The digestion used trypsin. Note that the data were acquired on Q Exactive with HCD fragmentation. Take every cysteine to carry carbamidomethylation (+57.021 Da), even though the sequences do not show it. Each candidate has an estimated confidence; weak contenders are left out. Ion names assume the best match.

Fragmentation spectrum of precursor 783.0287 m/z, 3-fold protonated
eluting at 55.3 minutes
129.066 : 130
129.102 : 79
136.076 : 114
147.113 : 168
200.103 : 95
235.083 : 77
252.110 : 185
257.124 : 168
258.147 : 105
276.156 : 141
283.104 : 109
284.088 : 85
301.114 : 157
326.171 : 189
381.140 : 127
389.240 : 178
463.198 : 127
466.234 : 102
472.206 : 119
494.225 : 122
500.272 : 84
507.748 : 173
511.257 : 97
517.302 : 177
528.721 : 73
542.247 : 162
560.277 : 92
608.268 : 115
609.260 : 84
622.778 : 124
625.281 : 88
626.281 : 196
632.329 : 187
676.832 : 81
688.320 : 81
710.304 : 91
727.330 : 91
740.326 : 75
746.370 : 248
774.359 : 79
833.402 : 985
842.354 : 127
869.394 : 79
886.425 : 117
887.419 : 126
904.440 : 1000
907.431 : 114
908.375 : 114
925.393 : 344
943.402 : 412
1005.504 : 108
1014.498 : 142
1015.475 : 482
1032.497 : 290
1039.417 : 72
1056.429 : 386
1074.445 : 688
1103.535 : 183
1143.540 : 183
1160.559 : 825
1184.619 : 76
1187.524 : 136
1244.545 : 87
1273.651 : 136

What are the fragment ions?
147.113 [y1]; 276.156 [y2]; 389.240 [y3]; 517.302 [y4]; 632.329 [y5]; 746.370 [y6]; 833.402 [y7]; 904.440 [y8]; 1032.497 [y9]; 1103.535 [y10]; 1160.559 [y11]; 1273.651 [y12]; 301.114 [b3]; 511.257 [b5]; 626.281 [b6]; 727.330 [b7]; 842.354 [b8]; 943.402 [b9]; 1074.445 [b10]; 1187.524 [b11]; 1244.545 [b12]; 129.102 [y1-H2O]; 258.147 [y2-H2O]; 500.272 [y4-NH3]; 886.425 [y8-H2O]; 887.419 [y8-NH3]; 1015.475 [y9-NH3]; 507.748 [y9-H2O²⁺]; 1143.540 [y11-NH3]; 283.104 [b3-H2O]; 284.088 [b3-NH3]; 381.140 [b4-NH3]; 494.225 [b5-NH3]; 608.268 [b6-H2O]; 710.304 [b7-NH3]; 925.393 [b9-H2O]; 1056.429 [b10-H2O]; 129.066 [internal GA]; 200.103 [internal AQ]; 257.124 [internal GAQ]; 326.171 [internal DPL]; 542.247 [internal PLDTD]

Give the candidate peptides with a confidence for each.
1. QGDPLDTDTMIGAQASNDQLEK, confident, 99%